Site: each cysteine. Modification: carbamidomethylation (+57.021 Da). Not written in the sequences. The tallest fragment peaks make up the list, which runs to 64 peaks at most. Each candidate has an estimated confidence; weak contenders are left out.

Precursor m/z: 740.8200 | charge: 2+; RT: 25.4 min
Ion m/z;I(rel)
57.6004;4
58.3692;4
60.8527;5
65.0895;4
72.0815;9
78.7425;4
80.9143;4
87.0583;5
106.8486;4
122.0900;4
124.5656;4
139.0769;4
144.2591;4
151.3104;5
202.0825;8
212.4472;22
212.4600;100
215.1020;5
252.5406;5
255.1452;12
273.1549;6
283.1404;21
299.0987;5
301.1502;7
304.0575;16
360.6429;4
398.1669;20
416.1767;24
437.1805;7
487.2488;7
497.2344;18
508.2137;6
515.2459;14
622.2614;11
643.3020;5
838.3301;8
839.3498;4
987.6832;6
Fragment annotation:
m/z 437.1805: y3 +M[Oxidation]DR
m/z 508.2137: y4 +A
m/z 622.2614: y5 +N
m/z 838.3301: y7 +SE
m/z 202.0825: b3 +GGS
m/z 301.1502: b4 +V
m/z 416.1767: b5 +D
m/z 515.2459: b6 +V
m/z 643.3020: b7 +Q
m/z 283.1404: b4-H2O
m/z 398.1669: b5-H2O
m/z 497.2344: b6-H2O
m/z 273.1549: a4
m/z 487.2488: a6
m/z 72.0815: imm V
Best candidate: GGSVDVQSENAM[Oxidation]DR
Estimated probability: 0.99
PTMs: oxidation on M12 | Chemical formula: C56H93N19O26S | Error: -0.4 ppm | Explained intensity: 42% | Backbone bonds with an ion: 8 of 13 | Protein: Transaldolase (CNAG_01984, J9VV89) | Organism: Cryptococcus neoformans | Neutral mass: 1479.625 Da | Residues whose order the peaks leave open: G1-S3, S8-E9, M12-R14

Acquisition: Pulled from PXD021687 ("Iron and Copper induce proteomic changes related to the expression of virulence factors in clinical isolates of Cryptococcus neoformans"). The sample was taken from Cryptococcus neoformans VNI. Sample conditions: strain: clinical isolate 2807 (VNI); material: cytoplasmic protein extract of yeast cells; medium: minimal medium. Proteolytic enzyme: trypsin. The mass spectrometer was Q Exactive HF.